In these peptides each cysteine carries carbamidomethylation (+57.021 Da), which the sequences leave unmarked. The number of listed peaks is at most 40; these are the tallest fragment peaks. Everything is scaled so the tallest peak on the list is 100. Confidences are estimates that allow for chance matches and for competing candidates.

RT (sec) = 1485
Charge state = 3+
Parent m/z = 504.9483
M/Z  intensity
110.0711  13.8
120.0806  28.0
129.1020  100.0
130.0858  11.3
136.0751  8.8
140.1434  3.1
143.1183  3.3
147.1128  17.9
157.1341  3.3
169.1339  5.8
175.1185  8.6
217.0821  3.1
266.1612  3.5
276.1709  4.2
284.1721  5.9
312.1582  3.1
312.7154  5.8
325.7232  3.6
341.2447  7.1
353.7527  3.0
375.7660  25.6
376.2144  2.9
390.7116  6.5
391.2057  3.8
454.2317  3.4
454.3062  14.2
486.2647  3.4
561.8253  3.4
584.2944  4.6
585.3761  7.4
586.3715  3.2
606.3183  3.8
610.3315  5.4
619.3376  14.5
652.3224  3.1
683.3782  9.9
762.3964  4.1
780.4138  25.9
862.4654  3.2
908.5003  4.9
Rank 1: FKDTIKPVNWHK [very high]
Chemical formula: C72H109N19O17
Calculated mass: 1511.8249 Da
Mass error: -1.2 ppm
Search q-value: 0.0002
Protein match: Cell cycle control protein 50A (Tmem30a, Q8VEK0)
Residues: 229-240
Peak identities: {"147.1128": "y1", "284.1721": "y2", "584.2944": "y4", "780.4138": "y6", "390.7116": "y6²⁺", "561.8253": "y9²⁺", "619.3376": "y10²⁺", "276.1709": "b2", "129.1020": "y1-H2O", "130.0858": "y1-NH3", "266.1612": "y2-H2O", "610.3315": "y10-H2O²⁺", "110.0711": "immonium H", "120.0806": "immonium F"}

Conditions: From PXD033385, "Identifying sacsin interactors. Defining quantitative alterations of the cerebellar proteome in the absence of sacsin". The study's record names Homo sapiens and Mus musculus. For digestion, trypsin was used. The data were collected using HCD fragmentation.